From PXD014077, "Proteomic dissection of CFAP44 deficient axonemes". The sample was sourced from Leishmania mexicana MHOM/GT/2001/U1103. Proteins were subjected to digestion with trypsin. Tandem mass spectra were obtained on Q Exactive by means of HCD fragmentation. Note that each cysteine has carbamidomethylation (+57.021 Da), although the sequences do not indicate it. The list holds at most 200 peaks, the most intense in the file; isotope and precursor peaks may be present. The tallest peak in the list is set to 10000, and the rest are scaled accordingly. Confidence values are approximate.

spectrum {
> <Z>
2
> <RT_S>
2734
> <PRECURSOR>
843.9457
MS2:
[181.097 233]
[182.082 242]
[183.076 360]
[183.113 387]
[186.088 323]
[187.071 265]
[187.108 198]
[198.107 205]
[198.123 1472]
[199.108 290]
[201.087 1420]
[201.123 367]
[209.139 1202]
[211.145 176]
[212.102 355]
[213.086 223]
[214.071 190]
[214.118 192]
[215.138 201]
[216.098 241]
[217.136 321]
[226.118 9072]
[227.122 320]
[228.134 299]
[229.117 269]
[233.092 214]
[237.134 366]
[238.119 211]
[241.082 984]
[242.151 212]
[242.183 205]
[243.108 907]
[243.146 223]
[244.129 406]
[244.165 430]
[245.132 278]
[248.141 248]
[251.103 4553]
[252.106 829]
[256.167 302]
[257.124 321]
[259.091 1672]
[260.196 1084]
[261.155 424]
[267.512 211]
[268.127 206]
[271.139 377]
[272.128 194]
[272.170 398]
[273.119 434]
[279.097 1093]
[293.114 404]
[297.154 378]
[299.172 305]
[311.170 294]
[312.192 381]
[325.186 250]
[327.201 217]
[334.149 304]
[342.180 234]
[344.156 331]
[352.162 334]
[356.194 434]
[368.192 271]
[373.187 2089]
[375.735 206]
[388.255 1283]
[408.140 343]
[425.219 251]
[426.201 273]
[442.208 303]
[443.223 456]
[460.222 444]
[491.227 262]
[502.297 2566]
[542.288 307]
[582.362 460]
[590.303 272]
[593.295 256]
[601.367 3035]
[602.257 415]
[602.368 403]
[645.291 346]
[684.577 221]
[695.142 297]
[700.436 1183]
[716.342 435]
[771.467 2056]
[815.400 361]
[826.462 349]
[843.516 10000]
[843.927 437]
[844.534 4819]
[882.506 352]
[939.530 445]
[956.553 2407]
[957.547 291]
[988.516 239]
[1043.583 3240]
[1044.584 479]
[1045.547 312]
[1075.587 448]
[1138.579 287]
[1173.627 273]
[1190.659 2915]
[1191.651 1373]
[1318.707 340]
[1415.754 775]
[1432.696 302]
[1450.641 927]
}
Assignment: EAAPQFSGQAVVNGAIK - high
Modifications: none
Chemical formula: C74H119N21O24
Theoretical neutral mass: 1685.8737 Da
Explained intensity: 35%
Bonds covered: 12 of 16
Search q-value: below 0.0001
Neutral mass: 1685.877 Da
Order not fixed by the main ion series: E1-A2, G8-Q9, G14-A15, I16-K17
Peak identities: 183.076 is b2-H2O+; 201.087 is b2+; 242.151 is internal-GAI; 243.108 is internal-NGA; 244.129 is a3+; 257.124 is internal-GQA; 260.196 is y2+; 271.139 is internal-VNG; 272.128 is b3+; 273.119 is internal-SGQ; 297.154 is internal-APQ; 299.172 is internal-QAV; 344.156 is internal-SGQA; 356.194 is internal-GQAV; 368.192 is internal-AAPQ; 373.187 is internal-PQF; 388.255 is y4+; 502.297 is y5+; 601.367 is y6+; 602.368 is y6+ isotope; 700.436 is y7+; 771.467 is y8+; 882.506 is y9-NH3+; 939.530 is y10-NH3+; 956.553 is y10+; 1043.583 is y11+; 1044.584 is y11+ isotope; 1173.627 is y12-NH3+; 1190.659 is y12+; 1318.707 is y13+; 1415.754 is y14+